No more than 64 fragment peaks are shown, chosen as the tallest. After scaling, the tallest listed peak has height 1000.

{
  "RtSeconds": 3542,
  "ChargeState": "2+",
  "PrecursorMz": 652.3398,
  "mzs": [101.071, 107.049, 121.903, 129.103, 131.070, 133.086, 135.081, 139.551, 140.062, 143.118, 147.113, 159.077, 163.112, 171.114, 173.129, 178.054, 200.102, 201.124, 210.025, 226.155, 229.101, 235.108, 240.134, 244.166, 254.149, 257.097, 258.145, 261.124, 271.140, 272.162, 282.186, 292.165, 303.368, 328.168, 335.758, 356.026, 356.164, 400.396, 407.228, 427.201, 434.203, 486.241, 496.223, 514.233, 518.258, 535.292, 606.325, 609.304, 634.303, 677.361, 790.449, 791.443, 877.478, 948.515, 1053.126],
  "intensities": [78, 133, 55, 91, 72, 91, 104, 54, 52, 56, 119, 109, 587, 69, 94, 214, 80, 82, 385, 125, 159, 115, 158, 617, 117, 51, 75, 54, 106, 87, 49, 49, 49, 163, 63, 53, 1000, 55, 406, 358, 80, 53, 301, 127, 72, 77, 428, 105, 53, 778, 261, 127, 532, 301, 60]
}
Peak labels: 147.113 [y_1 +K] | 244.166 [y_2 +P] | 407.228 [y_3 +Y] | 535.292 [y_4 +Q] | 606.325 [y_5 +A] | 677.361 [y_6 +A] | 790.449 [y_7 +L] | 877.478 [y_8 +S] | 948.515 [y_9 +A] | 257.097 [b_2 +C[+39.9949]I] | 356.164 [b_3 +V] | 427.201 [b_4 +A] | 514.233 [b_5 +S] | 129.103 [y_1-H2O] | 226.155 [y_2-H2O] | 518.258 [y_4-NH3] | 496.223 [b_5-H2O] | 609.304 [b_6-H2O] | 229.101 [a_2] | 328.168 [a_3] | 486.241 [a_5] | 143.118 [int. VA-CO] | 159.077 [int. AS] | 171.114 [int. VA] | 173.129 [int. SL-CO] | 200.102 [int. AQ] | 201.124 [int. SL] | 240.134 [int. VAS-H2O] | 254.149 [int. ASL-H2O] | 258.145 [int. VAS] | 261.124 [int. YP] | 271.140 [int. AAQ] | 272.162 [int. ASL] | 434.203 [int. AAQY] | 101.071 [immonium Q]
Candidate: C[+39.9949]IVASLAAQYPK (0.75)
Neutral mass: 1302.665 Da

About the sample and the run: The sample was digested using trypsin. The instrument in this experiment was Q Exactive; ions were fragmented by HCD.